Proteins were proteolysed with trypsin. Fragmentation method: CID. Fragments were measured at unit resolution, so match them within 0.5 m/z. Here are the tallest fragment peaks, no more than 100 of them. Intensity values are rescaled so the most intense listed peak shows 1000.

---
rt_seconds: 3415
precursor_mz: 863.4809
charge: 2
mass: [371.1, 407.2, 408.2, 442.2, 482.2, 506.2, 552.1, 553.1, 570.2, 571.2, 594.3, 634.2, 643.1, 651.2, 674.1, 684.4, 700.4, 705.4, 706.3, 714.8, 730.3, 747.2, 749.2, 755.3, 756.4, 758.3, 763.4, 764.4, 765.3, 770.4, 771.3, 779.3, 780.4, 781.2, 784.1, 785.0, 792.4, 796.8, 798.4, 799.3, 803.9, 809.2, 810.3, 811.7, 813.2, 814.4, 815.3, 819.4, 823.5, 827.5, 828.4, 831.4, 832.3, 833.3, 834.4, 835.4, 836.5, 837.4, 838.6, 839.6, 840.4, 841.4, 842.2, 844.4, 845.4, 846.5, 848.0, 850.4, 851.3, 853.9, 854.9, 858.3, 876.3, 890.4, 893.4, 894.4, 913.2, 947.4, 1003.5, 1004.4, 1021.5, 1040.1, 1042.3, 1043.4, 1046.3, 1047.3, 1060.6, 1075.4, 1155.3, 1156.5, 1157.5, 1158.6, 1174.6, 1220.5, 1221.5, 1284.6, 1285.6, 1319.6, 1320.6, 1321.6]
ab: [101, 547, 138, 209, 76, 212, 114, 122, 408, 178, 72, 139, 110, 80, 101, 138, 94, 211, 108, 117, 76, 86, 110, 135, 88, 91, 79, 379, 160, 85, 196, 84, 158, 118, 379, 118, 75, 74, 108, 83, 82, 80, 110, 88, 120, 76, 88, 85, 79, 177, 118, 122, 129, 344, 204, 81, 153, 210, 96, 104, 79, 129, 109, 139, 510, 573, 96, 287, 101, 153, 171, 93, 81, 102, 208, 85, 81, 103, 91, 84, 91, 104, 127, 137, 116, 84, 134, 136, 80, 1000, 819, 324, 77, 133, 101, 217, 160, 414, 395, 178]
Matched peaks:
- 407.2: y3
- 506.2: y4
- 634.2: y5
- 705.4: y6
- 833.3: y7
- 1156.5: y10
- 1284.6: y11
- 792.4: y14(2+)
- 371.1: b4
- 442.2: b5
- 570.2: b6
- 893.4: b9
- 1021.5: b10
- 1220.5: b12
- 1319.6: b13
- 815.3: y7-H2O
- 552.1: b6-H2O
- 553.1: b6-NH3
- 763.4: b8-NH3
- 876.3: b9-NH3
- 1003.5: b10-H2O
- 1075.4: b11-NH3
- 408.2: y3 iso1
- 571.2: b6 iso1
- 706.3: y6 iso1
- 834.4: y7 iso1
- 894.4: b9 iso1
- 1157.5: y10 iso1
- 1221.5: b12 iso1
- 1285.6: y11 iso1
- 1320.6: b13 iso1
Peptide call: AADLAQPLIQAQVPYK (confidence 0.99)
Modifications: none
Formula: C79H128N20O23
Theoretical neutral mass: 1724.9461 Da
Error: +0.7 ppm
Explained intensity: 43%
Cleavages seen: 9 of 15
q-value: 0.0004
Precursor neutral mass: 1724.947 Da
Order not fixed by the main ion series: D3-L4, P7-I9, P14-K16